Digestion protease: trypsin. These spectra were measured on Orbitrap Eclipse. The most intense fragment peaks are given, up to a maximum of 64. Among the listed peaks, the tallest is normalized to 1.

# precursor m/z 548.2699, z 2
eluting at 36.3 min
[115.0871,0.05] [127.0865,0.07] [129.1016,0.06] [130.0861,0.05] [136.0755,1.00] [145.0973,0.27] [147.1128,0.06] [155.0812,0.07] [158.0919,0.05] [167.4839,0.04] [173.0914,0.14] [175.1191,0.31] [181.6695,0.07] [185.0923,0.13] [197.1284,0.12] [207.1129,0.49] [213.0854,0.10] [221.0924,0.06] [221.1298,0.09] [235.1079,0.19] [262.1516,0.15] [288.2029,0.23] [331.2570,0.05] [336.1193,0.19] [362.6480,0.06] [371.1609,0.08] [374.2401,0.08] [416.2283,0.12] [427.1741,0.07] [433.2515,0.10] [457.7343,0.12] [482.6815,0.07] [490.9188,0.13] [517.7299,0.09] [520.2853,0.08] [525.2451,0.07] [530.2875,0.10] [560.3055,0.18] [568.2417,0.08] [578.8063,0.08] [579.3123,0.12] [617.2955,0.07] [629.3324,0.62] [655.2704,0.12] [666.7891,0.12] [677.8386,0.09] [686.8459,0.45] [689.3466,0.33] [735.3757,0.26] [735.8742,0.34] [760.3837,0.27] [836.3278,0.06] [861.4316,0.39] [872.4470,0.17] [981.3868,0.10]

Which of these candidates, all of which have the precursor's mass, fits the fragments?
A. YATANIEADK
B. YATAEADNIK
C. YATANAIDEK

Answer: B
Matched b and y ion counts: 5 for A, 7 for B and 5 for C.

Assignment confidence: high, 99%
Peak labels: 147.1128 (y1) | 374.2401 (y3) | 560.3055 (y5) | 689.3466 (y6) | 760.3837 (y7) | 861.4316 (y8) | 235.1079 (b2) | 129.1016 (y1-18) | 130.0861 (y1-17) | 457.7343 (y9-18^2) | 207.1129 (a2) | 136.0755 (Imm-Y)